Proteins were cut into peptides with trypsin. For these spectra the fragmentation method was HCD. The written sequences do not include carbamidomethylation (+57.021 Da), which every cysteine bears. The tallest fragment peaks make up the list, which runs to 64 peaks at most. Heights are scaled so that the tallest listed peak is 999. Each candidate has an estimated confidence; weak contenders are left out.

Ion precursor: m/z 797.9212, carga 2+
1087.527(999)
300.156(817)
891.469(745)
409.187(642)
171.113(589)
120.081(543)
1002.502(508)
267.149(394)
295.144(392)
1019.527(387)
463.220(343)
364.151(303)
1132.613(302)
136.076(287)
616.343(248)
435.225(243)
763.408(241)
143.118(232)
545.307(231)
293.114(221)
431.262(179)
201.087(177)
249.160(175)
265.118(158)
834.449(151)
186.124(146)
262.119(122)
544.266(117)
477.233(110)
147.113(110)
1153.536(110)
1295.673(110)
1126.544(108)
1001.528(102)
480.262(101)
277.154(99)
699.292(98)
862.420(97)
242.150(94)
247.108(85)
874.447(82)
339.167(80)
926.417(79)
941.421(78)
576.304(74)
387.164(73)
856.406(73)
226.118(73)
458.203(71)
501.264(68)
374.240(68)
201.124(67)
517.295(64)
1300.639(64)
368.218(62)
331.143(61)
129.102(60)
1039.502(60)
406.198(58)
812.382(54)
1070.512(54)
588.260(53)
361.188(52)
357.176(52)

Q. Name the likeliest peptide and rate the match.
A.
  VAEYIQGAFANGNIK [90%]

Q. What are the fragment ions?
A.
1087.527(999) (none)
300.156(817) (b3)
891.469(745) (y9)
409.187(642) (none)
171.113(589) (b2)
120.081(543) (immonium F)
1002.502(508) (y10-NH3)
267.149(394) (none)
295.144(392) (none)
1019.527(387) (y10)
463.220(343) (b4)
364.151(303) (internal AEY)
1132.613(302) (y11)
136.076(287) (immonium Y)
616.343(248) (y6)
435.225(243) (a4)
763.408(241) (y7)
143.118(232) (a2)
545.307(231) (y5)
293.114(221) (internal EY)
431.262(179) (y4)
201.087(177) (internal AE)
249.160(175) (internal YI-CO)
265.118(158) (internal EY-CO)
834.449(151) (y8)
186.124(146) (none)
262.119(122) (none)
544.266(117) (none)
477.233(110) (internal AEYI)
147.113(110) (y1)
1153.536(110) (none)
1295.673(110) (y12)
1126.544(108) (none)
1001.528(102) (none)
480.262(101) (none)
277.154(99) (internal YI)
699.292(98) (none)
862.420(97) (none)
242.150(94) (internal IQ)
247.108(85) (none)
874.447(82) (y9-NH3)
339.167(80) (none)
926.417(79) (none)
941.421(78) (none)
576.304(74) (b5)
387.164(73) (none)
856.406(73) (none)
226.118(73) (none)
458.203(71) (none)
501.264(68) (none)
374.240(68) (y3)
201.124(67) (none)
517.295(64) (none)
1300.639(64) (none)
368.218(62) (none)
331.143(61) (none)
129.102(60) (y1-H2O)
1039.502(60) (none)
406.198(58) (internal EYI)
812.382(54) (none)
1070.512(54) (none)
588.260(53) (none)
361.188(52) (none)
357.176(52) (none)
Likely co-fragmented peptide: FFNVPQSEEQLEK/2 at m/z 797.89, with b2 295.144, b3 409.187, y4 517.295, y7 862.420, y9 1087.527, y11 1300.639